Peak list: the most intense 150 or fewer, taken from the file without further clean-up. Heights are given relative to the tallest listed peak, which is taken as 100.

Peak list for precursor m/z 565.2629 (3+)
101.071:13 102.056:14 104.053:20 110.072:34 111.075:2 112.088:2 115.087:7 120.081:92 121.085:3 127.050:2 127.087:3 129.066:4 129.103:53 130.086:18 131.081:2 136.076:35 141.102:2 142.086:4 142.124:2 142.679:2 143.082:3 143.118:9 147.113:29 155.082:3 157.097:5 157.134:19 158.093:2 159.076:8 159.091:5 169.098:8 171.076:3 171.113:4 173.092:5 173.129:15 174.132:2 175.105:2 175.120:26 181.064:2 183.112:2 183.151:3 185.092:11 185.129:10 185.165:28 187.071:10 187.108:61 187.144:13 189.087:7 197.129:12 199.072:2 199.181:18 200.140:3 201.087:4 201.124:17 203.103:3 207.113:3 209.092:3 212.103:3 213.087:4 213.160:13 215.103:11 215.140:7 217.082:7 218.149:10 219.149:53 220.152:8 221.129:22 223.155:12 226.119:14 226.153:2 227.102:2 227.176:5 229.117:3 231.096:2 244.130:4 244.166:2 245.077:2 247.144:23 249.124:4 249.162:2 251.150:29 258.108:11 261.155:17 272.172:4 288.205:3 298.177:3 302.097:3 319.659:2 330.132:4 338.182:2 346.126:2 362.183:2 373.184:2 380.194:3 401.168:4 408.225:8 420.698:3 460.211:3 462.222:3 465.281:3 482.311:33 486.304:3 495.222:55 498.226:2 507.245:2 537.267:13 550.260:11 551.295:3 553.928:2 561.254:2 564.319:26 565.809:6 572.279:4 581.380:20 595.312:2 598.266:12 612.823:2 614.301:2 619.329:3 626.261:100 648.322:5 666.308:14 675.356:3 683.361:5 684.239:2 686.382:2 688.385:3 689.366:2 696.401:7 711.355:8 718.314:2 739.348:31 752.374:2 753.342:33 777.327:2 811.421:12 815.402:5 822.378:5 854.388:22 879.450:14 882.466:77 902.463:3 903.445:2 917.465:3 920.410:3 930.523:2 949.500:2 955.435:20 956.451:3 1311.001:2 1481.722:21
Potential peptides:
- HLEDMITTSEEFNK (99%)
Modifications: none
Chemical formula: C72H112N18O27S
Monoisotopic mass: 1692.7665 Da
Cleavages seen: 12 of 13
Protein: serine--tRNA ligase (Tb11.02.5020, Q384V4)
Stretches of unproven order: H1-L2
Peak labels:
E immonium: 102.056
M immonium: 104.053
H immonium: 110.072
H immonium+i: 111.075
F immonium: 120.081
F immonium+i: 121.085
y1-18: 129.103
y1-17: 130.086
y2^2: 131.081
y1: 147.113
a2: 223.155
y2-17: 244.130
b2: 251.150
y2: 261.155
internal-SEE: 346.126
b3-18: 362.183
b3: 380.194
y3: 408.225
b7^2: 420.698
b8-18^2: 462.222
b4: 495.222
y4: 537.267
a5: 598.266
b5: 626.261
y5: 666.308
b6: 739.348
y6: 753.342
b7-18: 822.378
y7: 854.388
y8: 955.435

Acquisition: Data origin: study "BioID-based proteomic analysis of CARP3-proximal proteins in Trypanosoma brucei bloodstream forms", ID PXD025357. Organism of origin: Trypanosoma brucei. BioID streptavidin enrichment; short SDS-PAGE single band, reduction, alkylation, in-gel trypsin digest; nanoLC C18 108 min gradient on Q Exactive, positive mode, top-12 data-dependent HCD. The sample: material: cells; time: bloodstream form. Protease for the digest: trypsin. Acquisition instrument: Q Exactive. Fragments with a clear isotope pattern were recalculated as singly charged ions.